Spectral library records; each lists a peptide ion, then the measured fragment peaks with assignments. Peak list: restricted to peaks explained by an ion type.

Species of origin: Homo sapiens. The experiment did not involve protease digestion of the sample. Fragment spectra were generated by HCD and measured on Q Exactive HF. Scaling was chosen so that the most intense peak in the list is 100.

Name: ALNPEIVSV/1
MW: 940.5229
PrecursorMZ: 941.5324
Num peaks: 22
70.066 18 Imm-P
86.097 9 Imm-L/I
87.056 15 Imm-N
157.134 8 a2
185.129 17 b2
205.119 6 y2
299.172 43 b3
340.187 100 internal-PEI
341.146 26 internal-NPE
396.225 7 b4
439.256 39 internal-PEIV
454.230 26 internal-LNPE
497.273 7 a5
508.241 16 b5-NH3
525.267 43 b5
526.287 9 internal-PEIVS
610.356 8 a6
621.325 23 b6-NH3
638.352 22 b6
643.367 21 y6
720.393 8 b7-NH3
737.422 8 b7
Confidence: 99%

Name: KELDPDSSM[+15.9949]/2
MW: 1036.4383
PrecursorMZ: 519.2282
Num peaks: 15
84.045 9 Imm-E-H2O
84.081 100 Imm-K-NH3
86.097 15 Imm-L/I
101.108 6 a1
102.055 6 Imm-E
166.054 81 y1
189.087 8 y2-CH4SO
235.075 8 y2-H2O
240.135 14 b2-H2O
253.086 25 y2
300.119 6 internal-PDS
371.229 11 b3
486.257 24 b4
552.196 14 y5
698.336 9 b6
Confidence: 99%